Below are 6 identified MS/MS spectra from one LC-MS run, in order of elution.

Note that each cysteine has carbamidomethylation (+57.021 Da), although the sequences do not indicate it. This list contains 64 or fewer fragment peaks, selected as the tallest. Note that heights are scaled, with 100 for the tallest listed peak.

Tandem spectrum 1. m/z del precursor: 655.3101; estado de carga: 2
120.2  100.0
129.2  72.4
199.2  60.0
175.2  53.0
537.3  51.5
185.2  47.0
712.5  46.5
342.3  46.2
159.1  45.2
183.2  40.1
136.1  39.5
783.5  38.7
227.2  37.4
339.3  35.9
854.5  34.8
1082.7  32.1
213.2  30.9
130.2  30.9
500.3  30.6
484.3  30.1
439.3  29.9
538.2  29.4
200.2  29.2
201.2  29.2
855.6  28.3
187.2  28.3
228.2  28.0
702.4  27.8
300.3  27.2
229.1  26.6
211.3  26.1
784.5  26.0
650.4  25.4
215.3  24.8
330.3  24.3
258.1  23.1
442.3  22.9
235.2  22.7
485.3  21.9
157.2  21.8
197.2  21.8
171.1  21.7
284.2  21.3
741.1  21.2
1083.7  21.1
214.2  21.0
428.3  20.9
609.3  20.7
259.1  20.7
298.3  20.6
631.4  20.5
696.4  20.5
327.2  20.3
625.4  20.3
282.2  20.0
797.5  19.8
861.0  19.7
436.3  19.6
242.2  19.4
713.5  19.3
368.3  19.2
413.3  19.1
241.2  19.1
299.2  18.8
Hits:
#1 QVNPDM[+15.9949]ADYIK | fairly high, 90%
Fragment matches:
120.2  100.0 (?)
129.2  72.4 (y1-H2O+)
199.2  60.0 (?)
175.2  53.0 (?)
537.3  51.5 (?)
185.2  47.0 (?)
712.5  46.5 (?)
342.3  46.2 (b3+)
159.1  45.2 (?)
183.2  40.1 (?)
136.1  39.5 (imm Y)
783.5  38.7 (?)
227.2  37.4 (?)
339.3  35.9 (?)
854.5  34.8 (?)
1082.7  32.1 (y9+)
213.2  30.9 (?)
130.2  30.9 (?)
500.3  30.6 (?)
484.3  30.1 (?)
439.3  29.9 (b4+)
538.2  29.4 (?)
200.2  29.2 (?)
201.2  29.2 (?)
855.6  28.3 (?)
187.2  28.3 (?)
228.2  28.0 (?)
702.4  27.8 (?)
300.3  27.2 (?)
229.1  26.6 (?)
211.3  26.1 (b2-NH3+)
784.5  26.0 (?)
650.4  25.4 (?)
215.3  24.8 (?)
330.3  24.3 (?)
258.1  23.1 (?)
442.3  22.9 (?)
235.2  22.7 (?)
485.3  21.9 (?)
157.2  21.8 (?)
197.2  21.8 (?)
171.1  21.7 (?)
284.2  21.3 (?)
741.1  21.2 (?)
1083.7  21.1 (y9+ iso1)
214.2  21.0 (?)
428.3  20.9 (?)
609.3  20.7 (y5+)
259.1  20.7 (?)
298.3  20.6 (?)
631.4  20.5 (?)
696.4  20.5 (?)
327.2  20.3 (?)
625.4  20.3 (?)
282.2  20.0 (?)
797.5  19.8 (?)
861.0  19.7 (?)
436.3  19.6 (y7++)
242.2  19.4 (y2-H2O+)
713.5  19.3 (?)
368.3  19.2 (?)
413.3  19.1 (?)
241.2  19.1 (?)
299.2  18.8 (?)

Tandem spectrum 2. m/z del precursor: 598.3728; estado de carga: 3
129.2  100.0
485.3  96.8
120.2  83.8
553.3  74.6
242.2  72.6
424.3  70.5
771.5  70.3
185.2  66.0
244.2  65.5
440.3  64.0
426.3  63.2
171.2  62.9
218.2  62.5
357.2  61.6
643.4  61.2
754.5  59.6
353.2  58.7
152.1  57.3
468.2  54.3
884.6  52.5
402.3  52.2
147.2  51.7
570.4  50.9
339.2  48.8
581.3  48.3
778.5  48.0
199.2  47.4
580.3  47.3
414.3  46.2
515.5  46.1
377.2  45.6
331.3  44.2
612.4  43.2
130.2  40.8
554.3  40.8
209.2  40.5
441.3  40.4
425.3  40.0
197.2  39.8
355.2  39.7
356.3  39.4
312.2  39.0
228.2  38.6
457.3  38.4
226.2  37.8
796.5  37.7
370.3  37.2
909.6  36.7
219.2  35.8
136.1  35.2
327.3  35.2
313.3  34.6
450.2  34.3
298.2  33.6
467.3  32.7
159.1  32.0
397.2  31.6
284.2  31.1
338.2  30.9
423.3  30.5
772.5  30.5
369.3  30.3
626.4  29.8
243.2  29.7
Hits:
#1 VVKVWPSILQQIAIAK | high, 99%
Fragment matches:
129.2  100.0 (y1-H2O+)
485.3  96.8 (?)
120.2  83.8 (?)
553.3  74.6 (?)
242.2  72.6 (?)
424.3  70.5 (?)
771.5  70.3 (y7+)
185.2  66.0 (?)
244.2  65.5 (?)
440.3  64.0 (?)
426.3  63.2 (b4+)
171.2  62.9 (a2+)
218.2  62.5 (y2+)
357.2  61.6 (?)
643.4  61.2 (y6+)
754.5  59.6 (?)
353.2  58.7 (?)
152.1  57.3 (?)
468.2  54.3 (?)
884.6  52.5 (y8+)
402.3  52.2 (y4+)
147.2  51.7 (y1+)
570.4  50.9 (?)
339.2  48.8 (?)
581.3  48.3 (?)
778.5  48.0 (?)
199.2  47.4 (b2+)
580.3  47.3 (?)
414.3  46.2 (?)
515.5  46.1 (y5+)
377.2  45.6 (?)
331.3  44.2 (y3+)
612.4  43.2 (b5+)
130.2  40.8 (?)
554.3  40.8 (?)
209.2  40.5 (?)
441.3  40.4 (?)
425.3  40.0 (?)
197.2  39.8 (?)
355.2  39.7 (?)
356.3  39.4 (?)
312.2  39.0 (?)
228.2  38.6 (?)
457.3  38.4 (?)
226.2  37.8 (?)
796.5  37.7 (b7+)
370.3  37.2 (?)
909.6  36.7 (b8+)
219.2  35.8 (?)
136.1  35.2 (?)
327.3  35.2 (b3+)
313.3  34.6 (?)
450.2  34.3 (?)
298.2  33.6 (?)
467.3  32.7 (?)
159.1  32.0 (imm W)
397.2  31.6 (?)
284.2  31.1 (?)
338.2  30.9 (?)
423.3  30.5 (?)
772.5  30.5 (y7+ iso1)
369.3  30.3 (?)
626.4  29.8 (y6-NH3+)
243.2  29.7 (?)

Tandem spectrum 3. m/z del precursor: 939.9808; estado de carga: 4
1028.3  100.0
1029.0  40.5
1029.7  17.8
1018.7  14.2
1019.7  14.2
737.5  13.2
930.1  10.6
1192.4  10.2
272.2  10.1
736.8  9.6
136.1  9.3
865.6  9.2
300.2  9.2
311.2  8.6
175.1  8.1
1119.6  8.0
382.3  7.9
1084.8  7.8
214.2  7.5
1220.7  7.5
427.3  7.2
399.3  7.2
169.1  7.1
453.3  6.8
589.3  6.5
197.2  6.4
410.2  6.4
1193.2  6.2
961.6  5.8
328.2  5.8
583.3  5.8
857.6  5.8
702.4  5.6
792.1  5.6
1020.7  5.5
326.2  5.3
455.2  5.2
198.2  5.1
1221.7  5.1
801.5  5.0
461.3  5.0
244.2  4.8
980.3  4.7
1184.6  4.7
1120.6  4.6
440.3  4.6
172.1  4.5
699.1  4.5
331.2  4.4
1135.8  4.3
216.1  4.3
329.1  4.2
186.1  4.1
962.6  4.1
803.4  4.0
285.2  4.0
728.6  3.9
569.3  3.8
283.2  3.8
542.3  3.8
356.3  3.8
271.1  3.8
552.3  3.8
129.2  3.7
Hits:
#1 GGVNVAAGTGISNYINTIPVEEQPEYPGNLELERR | fairly high, 90%
Fragment matches:
1028.3  100.0 (y17++)
1029.0  40.5 (?)
1029.7  17.8 (?)
1018.7  14.2 (?)
1019.7  14.2 (?)
737.5  13.2 (?)
930.1  10.6 (y15++)
1192.4  10.2 (y20++)
272.2  10.1 (?)
736.8  9.6 (y12++)
136.1  9.3 (imm Y)
865.6  9.2 (y14++)
300.2  9.2 (a4+)
311.2  8.6 (b4-NH3+)
175.1  8.1 (y1+)
1119.6  8.0 (?)
382.3  7.9 (?)
1084.8  7.8 (y18++)
214.2  7.5 (b3+)
1220.7  7.5 (?)
427.3  7.2 (b5+)
399.3  7.2 (?)
169.1  7.1 (?)
453.3  6.8 (?)
589.3  6.5 (?)
197.2  6.4 (?)
410.2  6.4 (?)
1193.2  6.2 (?)
961.6  5.8 (?)
328.2  5.8 (b4+)
583.3  5.8 (?)
857.6  5.8 (?)
702.4  5.6 (y5+)
792.1  5.6 (?)
1020.7  5.5 (?)
326.2  5.3 (?)
455.2  5.2 (?)
198.2  5.1 (?)
1221.7  5.1 (?)
801.5  5.0 (?)
461.3  5.0 (?)
244.2  4.8 (?)
980.3  4.7 (?)
1184.6  4.7 (?)
1120.6  4.6 (?)
440.3  4.6 (?)
172.1  4.5 (?)
699.1  4.5 (?)
331.2  4.4 (y2+)
1135.8  4.3 (?)
216.1  4.3 (?)
329.1  4.2 (?)
186.1  4.1 (a3+)
962.6  4.1 (?)
803.4  4.0 (?)
285.2  4.0 (?)
728.6  3.9 (?)
569.3  3.8 (b7+)
283.2  3.8 (?)
542.3  3.8 (?)
356.3  3.8 (?)
271.1  3.8 (?)
552.3  3.8 (b7-NH3+)
129.2  3.7 (?)

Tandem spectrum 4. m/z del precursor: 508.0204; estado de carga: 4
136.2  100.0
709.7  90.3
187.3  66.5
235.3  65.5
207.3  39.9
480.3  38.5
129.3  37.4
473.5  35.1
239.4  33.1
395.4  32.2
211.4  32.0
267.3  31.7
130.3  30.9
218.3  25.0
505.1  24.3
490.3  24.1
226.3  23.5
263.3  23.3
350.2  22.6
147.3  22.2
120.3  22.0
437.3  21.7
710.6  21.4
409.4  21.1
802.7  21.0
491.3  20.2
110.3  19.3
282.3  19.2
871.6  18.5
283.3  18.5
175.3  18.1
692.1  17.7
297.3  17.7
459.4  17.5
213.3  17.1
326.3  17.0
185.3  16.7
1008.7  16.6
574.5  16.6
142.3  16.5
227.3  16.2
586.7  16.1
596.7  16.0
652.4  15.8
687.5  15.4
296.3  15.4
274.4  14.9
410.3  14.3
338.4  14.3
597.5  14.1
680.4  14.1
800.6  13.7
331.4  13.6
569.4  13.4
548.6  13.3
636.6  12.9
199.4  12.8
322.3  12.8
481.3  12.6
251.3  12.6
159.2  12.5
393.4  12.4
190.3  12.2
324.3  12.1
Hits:
#1 MMYADPQALHALLDKLAK | high, 99%
Fragment matches:
136.2  100.0 (imm Y)
709.7  90.3 (y13++)
187.3  66.5 (?)
235.3  65.5 (a2+)
207.3  39.9 (?)
480.3  38.5 (?)
129.3  37.4 (y1-H2O+)
473.5  35.1 (y13+++)
239.4  33.1 (?)
395.4  32.2 (?)
211.4  32.0 (?)
267.3  31.7 (?)
130.3  30.9 (?)
218.3  25.0 (y2+)
505.1  24.3 (y9++)
490.3  24.1 (?)
226.3  23.5 (?)
263.3  23.3 (b2+)
350.2  22.6 (?)
147.3  22.2 (y1+)
120.3  22.0 (?)
437.3  21.7 (?)
710.6  21.4 (?)
409.4  21.1 (?)
802.7  21.0 (y15++)
491.3  20.2 (?)
110.3  19.3 (imm H)
282.3  19.2 (?)
871.6  18.5 (y8+)
283.3  18.5 (?)
175.3  18.1 (?)
692.1  17.7 (?)
297.3  17.7 (?)
459.4  17.5 (y4+)
213.3  17.1 (?)
326.3  17.0 (?)
185.3  16.7 (?)
1008.7  16.6 (y9+)
574.5  16.6 (y5+)
142.3  16.5 (?)
227.3  16.2 (?)
586.7  16.1 (?)
596.7  16.0 (?)
652.4  15.8 (?)
687.5  15.4 (y6+)
296.3  15.4 (?)
274.4  14.9 (?)
410.3  14.3 (?)
338.4  14.3 (?)
597.5  14.1 (?)
680.4  14.1 (?)
800.6  13.7 (y7+)
331.4  13.6 (y3+)
569.4  13.4 (?)
548.6  13.3 (?)
636.6  12.9 (?)
199.4  12.8 (?)
322.3  12.8 (?)
481.3  12.6 (?)
251.3  12.6 (?)
159.2  12.5 (?)
393.4  12.4 (?)
190.3  12.2 (?)
324.3  12.1 (?)

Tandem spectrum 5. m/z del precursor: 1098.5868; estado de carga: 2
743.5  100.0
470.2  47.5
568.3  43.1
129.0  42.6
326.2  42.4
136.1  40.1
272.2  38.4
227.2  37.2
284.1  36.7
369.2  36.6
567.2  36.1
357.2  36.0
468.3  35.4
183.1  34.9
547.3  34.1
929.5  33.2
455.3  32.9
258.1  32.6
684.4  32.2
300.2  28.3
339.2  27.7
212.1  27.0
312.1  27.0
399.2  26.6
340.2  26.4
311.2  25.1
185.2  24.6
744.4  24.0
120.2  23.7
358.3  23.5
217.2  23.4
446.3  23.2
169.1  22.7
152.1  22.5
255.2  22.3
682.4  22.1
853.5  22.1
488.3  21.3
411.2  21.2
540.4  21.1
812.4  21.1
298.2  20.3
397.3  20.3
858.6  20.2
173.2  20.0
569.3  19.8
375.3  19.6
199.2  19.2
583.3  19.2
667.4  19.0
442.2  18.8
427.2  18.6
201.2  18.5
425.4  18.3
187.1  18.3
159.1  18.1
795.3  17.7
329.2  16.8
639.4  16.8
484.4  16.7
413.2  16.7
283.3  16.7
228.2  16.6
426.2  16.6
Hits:
#1 IADTSLPLDELVADPVTAVEK | fairly high, 90%
Fragment matches:
743.5  100.0 (y7+)
470.2  47.5 (b5-H2O+)
568.3  43.1 (?)
129.0  42.6 (y1-H2O+)
326.2  42.4 (?)
136.1  40.1 (?)
272.2  38.4 (a3+)
227.2  37.2 (?)
284.1  36.7 (?)
369.2  36.6 (?)
567.2  36.1 (?)
357.2  36.0 (?)
468.3  35.4 (?)
183.1  34.9 (?)
547.3  34.1 (y5+)
929.5  33.2 (y9+)
455.3  32.9 (?)
258.1  32.6 (?)
684.4  32.2 (?)
300.2  28.3 (b3+)
339.2  27.7 (?)
212.1  27.0 (?)
312.1  27.0 (?)
399.2  26.6 (?)
340.2  26.4 (?)
311.2  25.1 (?)
185.2  24.6 (b2+)
744.4  24.0 (y7+ iso1)
120.2  23.7 (?)
358.3  23.5 (?)
217.2  23.4 (?)
446.3  23.2 (y4+)
169.1  22.7 (?)
152.1  22.5 (?)
255.2  22.3 (?)
682.4  22.1 (?)
853.5  22.1 (?)
488.3  21.3 (b5+)
411.2  21.2 (?)
540.4  21.1 (?)
812.4  21.1 (?)
298.2  20.3 (?)
397.3  20.3 (?)
858.6  20.2 (y8+)
173.2  20.0 (?)
569.3  19.8 (?)
375.3  19.6 (y3+)
199.2  19.2 (?)
583.3  19.2 (b6-H2O+)
667.4  19.0 (?)
442.2  18.8 (?)
427.2  18.6 (?)
201.2  18.5 (?)
425.4  18.3 (?)
187.1  18.3 (?)
159.1  18.1 (?)
795.3  17.7 (?)
329.2  16.8 (?)
639.4  16.8 (?)
484.4  16.7 (?)
413.2  16.7 (?)
283.3  16.7 (?)
228.2  16.6 (?)
426.2  16.6 (?)

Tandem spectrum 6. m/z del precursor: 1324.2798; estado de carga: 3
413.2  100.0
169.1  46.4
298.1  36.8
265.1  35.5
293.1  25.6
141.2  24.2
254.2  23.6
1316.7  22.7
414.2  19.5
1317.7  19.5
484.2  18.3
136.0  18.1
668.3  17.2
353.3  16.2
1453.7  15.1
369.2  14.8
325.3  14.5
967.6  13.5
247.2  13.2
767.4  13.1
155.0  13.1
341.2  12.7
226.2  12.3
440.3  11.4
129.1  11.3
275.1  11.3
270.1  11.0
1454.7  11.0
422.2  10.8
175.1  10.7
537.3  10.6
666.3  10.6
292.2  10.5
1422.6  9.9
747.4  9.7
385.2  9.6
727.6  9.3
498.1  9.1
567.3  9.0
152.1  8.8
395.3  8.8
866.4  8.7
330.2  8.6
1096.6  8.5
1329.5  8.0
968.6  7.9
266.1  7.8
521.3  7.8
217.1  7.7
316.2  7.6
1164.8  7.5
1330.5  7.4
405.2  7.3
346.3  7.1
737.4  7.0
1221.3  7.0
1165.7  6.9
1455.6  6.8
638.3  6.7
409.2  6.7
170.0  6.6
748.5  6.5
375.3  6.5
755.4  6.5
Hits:
#1 EYAPAEDPGVVSVSEIYQYYKEHGYETVVMGASFR | fairly high, 90%
Fragment matches:
413.2  100.0 (?)
169.1  46.4 (?)
298.1  36.8 (?)
265.1  35.5 (a2+)
293.1  25.6 (b2+)
141.2  24.2 (?)
254.2  23.6 (?)
1316.7  22.7 (y12+)
414.2  19.5 (?)
1317.7  19.5 (y12+ iso1)
484.2  18.3 (y9++)
136.0  18.1 (imm Y)
668.3  17.2 (y6+)
353.3  16.2 (?)
1453.7  15.1 (y13+)
369.2  14.8 (?)
325.3  14.5 (?)
967.6  13.5 (y9+)
247.2  13.2 (?)
767.4  13.1 (y7+)
155.0  13.1 (?)
341.2  12.7 (?)
226.2  12.3 (?)
440.3  11.4 (?)
129.1  11.3 (?)
275.1  11.3 (b2-H2O+)
270.1  11.0 (?)
1454.7  11.0 (y13+ iso1)
422.2  10.8 (?)
175.1  10.7 (y1+)
537.3  10.6 (y5+)
666.3  10.6 (?)
292.2  10.5 (?)
1422.6  9.9 (y24++)
747.4  9.7 (?)
385.2  9.6 (?)
727.6  9.3 (y13++)
498.1  9.1 (?)
567.3  9.0 (?)
152.1  8.8 (?)
395.3  8.8 (?)
866.4  8.7 (y8+)
330.2  8.6 (?)
1096.6  8.5 (y10+)
1329.5  8.0 (y22++)
968.6  7.9 (y9+ iso1)
266.1  7.8 (?)
521.3  7.8 (?)
217.1  7.7 (?)
316.2  7.6 (?)
1164.8  7.5 (?)
1330.5  7.4 (?)
405.2  7.3 (?)
346.3  7.1 (b3-H2O+)
737.4  7.0 (?)
1221.3  7.0 (?)
1165.7  6.9 (?)
1455.6  6.8 (?)
638.3  6.7 (?)
409.2  6.7 (y3+)
170.0  6.6 (?)
748.5  6.5 (?)
375.3  6.5 (?)
755.4  6.5 (?)

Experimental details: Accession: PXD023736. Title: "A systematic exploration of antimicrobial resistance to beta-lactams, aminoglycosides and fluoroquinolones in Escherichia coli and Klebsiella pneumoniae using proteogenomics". Origin (species): Escherichia coli. Clinical Escherichia coli and Klebsiella pneumoniae isolates were profiled by whole genome sequencing, broth microdilution susceptibility testing and shotgun proteomics to see which antimicrobial resistance proteins can be detected by LC-MS/MS and explain resistance to beta-lactams, aminoglycosides and fluoroquinolones. Protein abundances, including porins, were compared between resistant and susceptible isolates. Recorded for this sample: material: cell pellet; medium: Mueller-Hinton II broth; time: overnight culture. The proteins underwent trypsin digestion. Acquired on Orbitrap Fusion Lumos with HCD. Fragment m/z values are accurate only to about 0.5.